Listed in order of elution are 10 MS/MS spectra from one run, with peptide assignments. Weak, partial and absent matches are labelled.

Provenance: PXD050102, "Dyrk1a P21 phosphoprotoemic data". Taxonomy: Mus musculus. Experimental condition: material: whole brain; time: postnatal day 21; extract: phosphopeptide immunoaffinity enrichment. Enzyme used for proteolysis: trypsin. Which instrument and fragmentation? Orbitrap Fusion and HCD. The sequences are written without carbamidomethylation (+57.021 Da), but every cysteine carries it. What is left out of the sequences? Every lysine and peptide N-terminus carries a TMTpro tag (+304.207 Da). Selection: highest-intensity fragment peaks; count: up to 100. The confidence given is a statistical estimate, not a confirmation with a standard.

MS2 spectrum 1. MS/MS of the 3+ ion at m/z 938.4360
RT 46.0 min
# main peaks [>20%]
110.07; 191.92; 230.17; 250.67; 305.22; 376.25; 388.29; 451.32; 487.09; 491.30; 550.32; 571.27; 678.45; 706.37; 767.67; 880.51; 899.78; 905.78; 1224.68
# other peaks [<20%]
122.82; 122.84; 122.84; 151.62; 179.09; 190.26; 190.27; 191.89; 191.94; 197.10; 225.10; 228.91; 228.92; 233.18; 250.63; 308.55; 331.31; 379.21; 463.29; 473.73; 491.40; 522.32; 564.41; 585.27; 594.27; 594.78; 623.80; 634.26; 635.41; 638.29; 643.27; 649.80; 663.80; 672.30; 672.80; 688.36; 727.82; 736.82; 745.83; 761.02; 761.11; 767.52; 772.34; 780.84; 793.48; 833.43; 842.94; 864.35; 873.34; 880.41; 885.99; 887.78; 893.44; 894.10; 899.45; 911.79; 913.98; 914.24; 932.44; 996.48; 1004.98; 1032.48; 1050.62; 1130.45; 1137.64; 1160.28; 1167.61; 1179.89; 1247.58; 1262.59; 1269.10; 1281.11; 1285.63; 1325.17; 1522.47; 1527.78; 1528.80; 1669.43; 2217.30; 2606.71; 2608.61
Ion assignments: immonium H = 110.07; cleaved tag = 305.22; b1 = 376.25; y1 = 451.32; b2 = 463.29; b3 = 550.32; y2 = 564.41; b9-H3PO4++ = 594.27; b9-H3PO4++ M+1 = 594.78; b9-H2O++ = 634.26; b9++ = 643.27; y3 = 678.45; b5-H3PO4 = 706.37; b12-H3PO4++ = 745.83; y4 = 793.48; y5 = 880.51; y16-NH3++ = 996.48; y16++ = 1004.98; y7 = 1050.62; b8-H2O = 1130.45; y8 = 1137.64; y9 = 1224.68; y12 = 1527.78
Call: ASSSS[Phospho]PCSHSSESSLGSDNIK as its M+1 isotope
Confidence: moderate, 75%
Close rivals: ASSS[Phospho]SPCSHSSESSLGSDNIK as its M+1 isotope [very low, 20%]
The peaks do not settle the modification site.

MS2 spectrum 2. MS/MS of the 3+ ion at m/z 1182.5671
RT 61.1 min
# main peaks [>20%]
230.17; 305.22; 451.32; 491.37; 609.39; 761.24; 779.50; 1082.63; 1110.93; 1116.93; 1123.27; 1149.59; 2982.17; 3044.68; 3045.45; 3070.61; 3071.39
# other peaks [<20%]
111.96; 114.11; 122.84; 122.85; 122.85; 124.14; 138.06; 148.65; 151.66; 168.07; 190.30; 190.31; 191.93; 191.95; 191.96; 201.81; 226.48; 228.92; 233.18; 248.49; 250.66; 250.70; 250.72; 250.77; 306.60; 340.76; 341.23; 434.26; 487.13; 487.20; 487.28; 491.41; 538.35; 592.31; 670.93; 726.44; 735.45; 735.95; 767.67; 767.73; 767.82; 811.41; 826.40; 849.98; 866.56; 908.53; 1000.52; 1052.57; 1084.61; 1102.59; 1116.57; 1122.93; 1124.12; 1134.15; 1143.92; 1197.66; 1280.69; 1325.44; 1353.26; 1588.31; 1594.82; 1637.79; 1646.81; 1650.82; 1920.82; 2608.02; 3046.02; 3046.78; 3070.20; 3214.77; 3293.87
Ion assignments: cleaved tag = 305.22; b1 = 434.26; y1 = 451.32; y2 = 538.35; y3 = 609.39; y7++ = 670.93; y8-H2O++ = 726.44; y8++ = 735.45; y8++ M+1 = 735.95; y5 = 779.50; y10++ = 849.98; b2 = 866.56; y6 = 908.53; y13++ = 1000.52; b4 = 1082.63; parent-H3PO4+++ = 1149.59; b5 = 1197.66; b6-H3PO4 = 1280.69
Call: EKTDDT[Phospho]S[Phospho]GEDNDEKEAVASK as its M+1 isotope
Confidence: very high, 98%

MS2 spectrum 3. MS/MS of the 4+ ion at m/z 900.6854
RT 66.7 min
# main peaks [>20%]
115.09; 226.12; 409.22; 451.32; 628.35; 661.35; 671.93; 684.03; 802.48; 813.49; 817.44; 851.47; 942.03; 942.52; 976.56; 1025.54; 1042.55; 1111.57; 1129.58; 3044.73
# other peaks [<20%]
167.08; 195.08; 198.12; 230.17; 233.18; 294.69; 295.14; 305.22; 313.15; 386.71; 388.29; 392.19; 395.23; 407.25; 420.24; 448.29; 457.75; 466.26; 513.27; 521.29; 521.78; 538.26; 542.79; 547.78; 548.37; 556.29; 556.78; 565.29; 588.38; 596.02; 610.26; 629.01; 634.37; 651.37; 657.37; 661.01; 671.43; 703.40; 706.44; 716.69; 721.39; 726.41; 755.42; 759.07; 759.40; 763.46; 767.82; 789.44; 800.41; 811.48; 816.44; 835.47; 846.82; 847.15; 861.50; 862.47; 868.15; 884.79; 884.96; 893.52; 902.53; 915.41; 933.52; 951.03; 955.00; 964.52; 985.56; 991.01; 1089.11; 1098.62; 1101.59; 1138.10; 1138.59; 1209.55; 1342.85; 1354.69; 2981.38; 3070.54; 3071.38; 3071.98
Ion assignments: y2++ = 294.69; internal-PQS-H2O = 295.14; cleaved tag = 305.22; internal-PQS = 313.15; y4++ = 407.25; b1 = 420.24; y6+++ = 448.29; y1 = 451.32; b2 = 521.29; internal-PQSPQ = 538.26; y2 = 588.38; b3 = 634.37; y6++ = 671.93; b4-H3PO4 = 703.40; y7-H3PO4++ = 706.44; y12+++ = 716.69; y7++ = 755.42; y8-H3PO4++ = 763.46; y4 = 813.49; b5-H3PO4 = 817.44; y10-H3PO4++ = 893.52; b5 = 915.41; y12-H3PO4++ = 1025.54; b7-H3PO4 = 1042.55; b8-H3PO4 = 1129.58; y14-H3PO4++ = 1138.10; y14-H3PO4++ M+1 = 1138.59; b8-H2O = 1209.55; y6 = 1342.85; b10-H3PO4 = 1354.69
Call: DTLS[Phospho]NPQSPQPS[Phospho]PYNS[Phospho]PKPQHK
Confidence: very high, 98%

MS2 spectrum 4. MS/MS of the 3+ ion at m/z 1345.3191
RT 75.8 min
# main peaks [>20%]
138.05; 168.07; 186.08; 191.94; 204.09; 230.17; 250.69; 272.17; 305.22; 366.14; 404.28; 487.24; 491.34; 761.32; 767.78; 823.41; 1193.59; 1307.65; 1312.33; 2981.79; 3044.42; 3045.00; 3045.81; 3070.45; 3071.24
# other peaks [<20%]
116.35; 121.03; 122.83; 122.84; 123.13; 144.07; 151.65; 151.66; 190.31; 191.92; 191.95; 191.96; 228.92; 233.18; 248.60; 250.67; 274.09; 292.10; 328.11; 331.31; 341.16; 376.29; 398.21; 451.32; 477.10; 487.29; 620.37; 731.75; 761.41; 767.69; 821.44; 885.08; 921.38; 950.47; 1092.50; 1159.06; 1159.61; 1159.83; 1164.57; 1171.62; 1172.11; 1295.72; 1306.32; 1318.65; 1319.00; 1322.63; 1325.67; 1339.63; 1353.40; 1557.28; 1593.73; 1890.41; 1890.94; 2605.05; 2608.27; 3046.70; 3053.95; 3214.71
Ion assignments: y4++ = 248.60; y2 = 272.17; cleaved tag = 305.22; a1 = 376.29; y4-H3PO4 = 398.21; b1 = 404.28; b3 = 620.37; y8-H3PO4 = 823.41; y8 = 921.38; b8 = 1164.57; y20-H3PO4++ = 1171.62; b16++ = 1193.59; parent-H3PO4+++ = 1312.33; y13-H3PO4 = 1322.63; b11 = 1593.73
Call: VSEEAESQQWDTSKGDQVSQNGLPAEQGS[Phospho]PR as its M+1 isotope
Confidence: low, 60%
Close rivals: VSEEAESQQWDTSKGDQ[Deamidated]VSQNGLPAEQGS[Phospho]PR [very low, 15%]; VSEEAESQQWDTSKGDQVSQN[Deamidated]GLPAEQGS[Phospho]PR [very low, 10%]
Deamidation and a 13C precursor both add about 1 Da.

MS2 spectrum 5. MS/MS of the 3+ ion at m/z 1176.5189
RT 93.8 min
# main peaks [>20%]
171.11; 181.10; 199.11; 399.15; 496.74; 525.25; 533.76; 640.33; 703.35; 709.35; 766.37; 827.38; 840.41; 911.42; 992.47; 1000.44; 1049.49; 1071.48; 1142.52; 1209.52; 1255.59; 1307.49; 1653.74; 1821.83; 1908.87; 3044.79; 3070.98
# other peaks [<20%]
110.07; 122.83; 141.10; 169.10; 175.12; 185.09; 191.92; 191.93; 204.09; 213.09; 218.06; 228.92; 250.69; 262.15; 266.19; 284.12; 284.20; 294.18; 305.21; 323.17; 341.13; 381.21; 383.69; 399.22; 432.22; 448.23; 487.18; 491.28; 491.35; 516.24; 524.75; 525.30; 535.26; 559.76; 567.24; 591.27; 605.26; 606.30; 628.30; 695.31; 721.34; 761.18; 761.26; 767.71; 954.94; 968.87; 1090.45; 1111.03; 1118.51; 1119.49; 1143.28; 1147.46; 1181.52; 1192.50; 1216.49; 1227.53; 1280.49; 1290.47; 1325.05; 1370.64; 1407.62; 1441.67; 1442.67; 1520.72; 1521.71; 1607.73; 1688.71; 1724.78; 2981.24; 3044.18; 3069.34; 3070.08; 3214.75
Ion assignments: immonium H = 110.07; internal-PA-CO = 141.10; internal-PA = 169.10; internal-PT-CO = 171.11; y1 = 175.12; internal-PT-H2O = 181.10; internal-SP = 185.09; internal-PT = 199.11; internal-PD = 213.09; internal-GC = 218.06; y2 = 262.15; internal-GPE = 284.12; cleaved tag = 305.21; internal-PDAD = 399.15; internal-PTIS = 399.22; y3 = 448.23; b2 = 525.30; y4 = 535.26; internal-PAPDAD = 567.24; y5 = 606.30; y11++ = 628.30; b3 = 640.33; y6 = 703.35; b4-H3PO4 = 709.35; y13++ = 721.34; b5-H3PO4 = 766.37; y15++ = 827.38; y7 = 840.41; y17++ = 911.42; y18++ = 954.94; b7-H3PO4 = 992.47; y8 = 1000.44; b8-H3PO4 = 1049.49; y9 = 1071.48; b7 = 1090.45; y10 = 1142.52; b8 = 1147.46; b9-H3PO4 = 1209.52; y11 = 1255.59; b9 = 1307.49; y12 = 1370.64; b11-H3PO4 = 1407.62; y13 = 1441.67; y13 M+1 = 1442.67; b12-H3PO4 = 1520.72; b12-H3PO4 M+1 = 1521.71; b13-H3PO4 = 1607.73; y15 = 1653.74; y16 = 1724.78; y17 = 1821.83; y18 = 1908.87
Call: GYDS[Phospho]GPEGCPTISPAPDADLAACHPASWSR as its M+1 isotope
Confidence: very high, 99%

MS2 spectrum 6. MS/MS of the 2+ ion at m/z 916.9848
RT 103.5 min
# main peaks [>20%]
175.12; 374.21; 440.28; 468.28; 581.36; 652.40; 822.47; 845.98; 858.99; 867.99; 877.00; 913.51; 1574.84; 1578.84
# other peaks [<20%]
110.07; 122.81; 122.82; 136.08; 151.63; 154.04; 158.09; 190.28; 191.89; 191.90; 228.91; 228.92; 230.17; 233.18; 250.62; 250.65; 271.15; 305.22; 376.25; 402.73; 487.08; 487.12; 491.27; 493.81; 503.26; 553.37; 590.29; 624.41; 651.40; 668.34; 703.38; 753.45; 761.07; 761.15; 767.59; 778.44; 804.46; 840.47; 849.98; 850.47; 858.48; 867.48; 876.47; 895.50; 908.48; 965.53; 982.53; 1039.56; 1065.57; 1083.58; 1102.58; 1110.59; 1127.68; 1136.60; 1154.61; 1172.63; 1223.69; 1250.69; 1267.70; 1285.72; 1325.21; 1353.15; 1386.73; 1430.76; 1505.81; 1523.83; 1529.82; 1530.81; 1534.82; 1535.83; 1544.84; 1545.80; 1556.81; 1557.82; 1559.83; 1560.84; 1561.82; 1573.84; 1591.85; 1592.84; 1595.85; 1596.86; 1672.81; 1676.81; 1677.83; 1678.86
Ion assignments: immonium Y = 136.08; y1-NH3 = 158.09; y1 = 175.12; cleaved tag = 305.22; y4 = 374.21; a1 = 440.28; b1 = 468.28; y5 = 503.26; a2 = 553.37; b2 = 581.36; y6 = 590.29; a3 = 624.41; b3 = 652.40; y7 = 703.38; b4 = 753.45; b5-H3PO4 = 822.47; parent-H3PO4++ = 867.99; y9-H2O = 895.50; y9 = 913.51; y10-H3PO4 = 982.53; y11-H3PO4 = 1083.58; y12-H3PO4 = 1154.61; y13-H3PO4 = 1267.70
Call: YLATS[Phospho]PILSEGAAR
Confidence: very high, 99%

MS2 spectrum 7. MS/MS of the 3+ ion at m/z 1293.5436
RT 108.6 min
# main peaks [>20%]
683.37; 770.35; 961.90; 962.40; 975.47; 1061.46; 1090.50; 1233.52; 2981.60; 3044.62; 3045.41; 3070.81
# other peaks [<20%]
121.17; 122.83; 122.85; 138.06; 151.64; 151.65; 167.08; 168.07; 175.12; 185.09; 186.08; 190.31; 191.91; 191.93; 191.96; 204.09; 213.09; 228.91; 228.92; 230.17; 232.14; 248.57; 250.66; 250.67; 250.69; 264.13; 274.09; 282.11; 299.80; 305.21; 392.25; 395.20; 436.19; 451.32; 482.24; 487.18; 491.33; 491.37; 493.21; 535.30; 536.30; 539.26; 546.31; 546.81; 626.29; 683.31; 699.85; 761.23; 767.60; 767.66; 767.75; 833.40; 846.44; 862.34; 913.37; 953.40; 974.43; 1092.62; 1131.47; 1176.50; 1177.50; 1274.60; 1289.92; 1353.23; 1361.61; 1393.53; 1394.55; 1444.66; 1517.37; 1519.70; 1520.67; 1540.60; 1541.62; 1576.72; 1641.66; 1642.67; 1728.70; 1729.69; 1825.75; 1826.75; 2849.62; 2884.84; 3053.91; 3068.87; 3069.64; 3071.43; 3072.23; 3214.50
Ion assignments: internal-PS-H2O = 167.08; y1 = 175.12; internal-PS = 185.09; internal-DP = 213.09; y2 = 232.14; cleaved tag = 305.21; b1 = 392.25; y3 = 395.20; y4 = 482.24; b3 = 536.30; y5 = 539.26; y6 = 626.29; y7 = 683.31; b4 = 683.37; y8 = 770.35; b5 = 846.44; y18++ = 913.37; y19-NH3++ = 953.40; y19++ = 961.90; y19++ M+1 = 962.40; y10 = 974.43; b6 = 975.47; y11 = 1061.46; b7 = 1090.50; y12 = 1176.50; y12 M+1 = 1177.50; y13 = 1233.52; b9 = 1274.60; b10 = 1361.61; y14 = 1393.53; y28++ = 1394.55; b11-H2O = 1444.66; b12 = 1519.70; y15 = 1540.60; y15 M+1 = 1541.62; b13 = 1576.72; y16 = 1641.66; y16 M+1 = 1642.67; y17 = 1728.70; y17 M+1 = 1729.69; y18 = 1825.75; y18 M+1 = 1826.75
Call: SSGFYEDPSSTGGPDS[Phospho]PPSTFCGDSGFSGSGSYGR as its M+1 isotope
Confidence: very high, 98%

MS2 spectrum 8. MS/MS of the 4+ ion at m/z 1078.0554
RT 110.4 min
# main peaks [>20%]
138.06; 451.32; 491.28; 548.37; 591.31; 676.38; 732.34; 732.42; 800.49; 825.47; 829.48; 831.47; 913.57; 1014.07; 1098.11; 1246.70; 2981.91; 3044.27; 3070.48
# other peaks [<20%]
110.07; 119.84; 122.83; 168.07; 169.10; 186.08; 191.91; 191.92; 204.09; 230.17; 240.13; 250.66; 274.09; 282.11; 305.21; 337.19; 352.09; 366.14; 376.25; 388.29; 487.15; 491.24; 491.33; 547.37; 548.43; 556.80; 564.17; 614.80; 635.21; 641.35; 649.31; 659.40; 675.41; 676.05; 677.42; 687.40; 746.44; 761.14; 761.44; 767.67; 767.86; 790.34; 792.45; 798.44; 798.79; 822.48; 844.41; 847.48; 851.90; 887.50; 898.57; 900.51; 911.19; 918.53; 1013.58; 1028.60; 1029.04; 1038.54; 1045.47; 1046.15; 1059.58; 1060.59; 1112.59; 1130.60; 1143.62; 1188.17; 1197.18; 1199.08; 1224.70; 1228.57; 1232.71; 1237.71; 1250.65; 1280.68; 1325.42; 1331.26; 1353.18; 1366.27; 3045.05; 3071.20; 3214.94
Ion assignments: immonium H = 110.07; internal-PAA = 240.13; cleaved tag = 305.21; internal-PAAP = 337.19; internal-PS[Phospho]S = 352.09; b1 = 376.25; y1 = 451.32; b2 = 491.28; y2 = 548.37; internal-PS[Phospho]SPD = 564.17; y8++ = 614.80; internal-PS[Phospho]SPDA = 635.21; y9-H2O++ = 649.31; y3-H2O = 659.40; b13+++ = 676.05; y3 = 677.42; b4 = 687.40; y4-H3PO4 = 746.44; y11++ = 790.34; b5 = 800.49; y4 = 844.41; y5-H3PO4 = 847.48; b6 = 913.57; y6-H3PO4 = 918.53; b13++ = 1013.58; b7 = 1028.60; y8-H3PO4 = 1130.60; b17-NH3++ = 1188.17; y8 = 1228.57; b18-NH3++ = 1237.71
Call: ADPVLLN[Deamidated]NHSNLKPAPTVPAAPS[Phospho]SPDATS[Phospho]EPK
Confidence: moderate, 75%
Close rivals: ADPVLLNNHSNLKPAPTVPAAPSS[Phospho]PDATS[Phospho]EPK as its M+1 isotope [very low, 10%]; something unlisted [very low, 15%]

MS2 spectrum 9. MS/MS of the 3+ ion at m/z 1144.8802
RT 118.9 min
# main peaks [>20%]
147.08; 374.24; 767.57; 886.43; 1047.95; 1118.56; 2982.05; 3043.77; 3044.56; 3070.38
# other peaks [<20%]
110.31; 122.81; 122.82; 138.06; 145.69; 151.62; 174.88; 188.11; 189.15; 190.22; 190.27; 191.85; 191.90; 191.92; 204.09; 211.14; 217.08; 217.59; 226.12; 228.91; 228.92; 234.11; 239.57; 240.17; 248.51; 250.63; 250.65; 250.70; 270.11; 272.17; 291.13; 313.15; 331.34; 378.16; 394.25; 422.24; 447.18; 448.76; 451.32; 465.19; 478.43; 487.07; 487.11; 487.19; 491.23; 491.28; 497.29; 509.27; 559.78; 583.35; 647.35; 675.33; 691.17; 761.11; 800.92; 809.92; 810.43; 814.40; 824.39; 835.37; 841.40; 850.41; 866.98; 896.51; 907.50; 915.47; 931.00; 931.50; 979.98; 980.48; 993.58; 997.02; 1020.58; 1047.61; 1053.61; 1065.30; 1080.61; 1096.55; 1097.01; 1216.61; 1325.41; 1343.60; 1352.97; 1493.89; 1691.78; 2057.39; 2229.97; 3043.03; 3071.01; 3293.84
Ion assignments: y1 = 147.08; y2-NH3 = 217.08; y2 = 234.11; internal-PN[Deamidated]G = 270.11; y3 = 291.13; internal-PQS = 313.15; y4 = 378.16; internal-PGGPI = 422.24; y5-H2O = 447.18; y5 = 465.19; internal-PGGPIS = 509.27; b7++ = 559.78; internal-PEHLGL = 647.35; y7 = 675.33; b12-H2O++ = 814.40; b4 = 835.37; b13-NH3++ = 850.41; y10 = 886.43; b6-H3PO4 = 907.50; b14++ = 915.47; b15-H3PO4++ = 931.00; b15-H3PO4++ M+1 = 931.50; b15++ = 979.98; b15++ M+1 = 980.48; b7-H3PO4 = 1020.58; b7 = 1118.56; y15 = 1343.60
Call: S[Phospho]PEHLGLPQSQSALEMPN[Deamidated]GSTPGGPISSGSQ
Confidence: moderate, 65%
Close rivals: S[Phospho]PEHLGLPQSQSALEMPNGSTPGGPISSGSQ as its M+1 isotope [very low, 25%]
Deamidation and a 13C precursor both add about 1 Da.

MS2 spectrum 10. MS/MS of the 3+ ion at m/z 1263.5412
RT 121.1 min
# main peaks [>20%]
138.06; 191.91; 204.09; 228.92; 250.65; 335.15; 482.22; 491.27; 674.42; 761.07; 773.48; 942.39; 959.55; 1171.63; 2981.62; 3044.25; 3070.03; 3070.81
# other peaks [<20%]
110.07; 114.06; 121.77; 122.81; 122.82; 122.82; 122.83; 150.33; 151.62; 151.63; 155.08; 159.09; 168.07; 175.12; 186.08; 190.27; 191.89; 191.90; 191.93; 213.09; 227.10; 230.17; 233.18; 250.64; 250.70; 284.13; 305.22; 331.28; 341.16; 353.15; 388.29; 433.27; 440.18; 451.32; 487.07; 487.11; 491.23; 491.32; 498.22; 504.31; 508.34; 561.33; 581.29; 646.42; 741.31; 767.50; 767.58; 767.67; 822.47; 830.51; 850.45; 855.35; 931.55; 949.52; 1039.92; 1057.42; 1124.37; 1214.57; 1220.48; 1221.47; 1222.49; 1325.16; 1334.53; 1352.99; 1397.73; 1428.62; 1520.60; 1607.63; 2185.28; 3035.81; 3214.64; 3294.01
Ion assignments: immonium W = 159.09; y1 = 175.12; internal-GEP = 284.13; cleaved tag = 305.22; y2 = 335.15; b1 = 433.27; y3 = 482.22; b2 = 504.31; b3 = 561.33; y4 = 581.29; a4 = 646.42; b4 = 674.42; y5 = 741.31; b5 = 773.48; b6 = 830.51; y6 = 855.35; a7 = 931.55; y7 = 942.39; b7 = 959.55; y17++ = 1039.92; y8 = 1057.42; b9 = 1171.63; y9 = 1220.48; y10 = 1334.53; b11 = 1397.73; y11 = 1520.60; y12 = 1607.63
Call: QAGLVGEPDPEGSS[Phospho]PGTSESWNYDSNCVFCR as its M+2 isotope
Confidence: moderate, 75%
Close rivals: QAGLVGEPDPEGS[Phospho]SPGTSESWNYDSNCVFCR as its M+2 isotope [very low, 20%]
The peaks do not settle the modification site.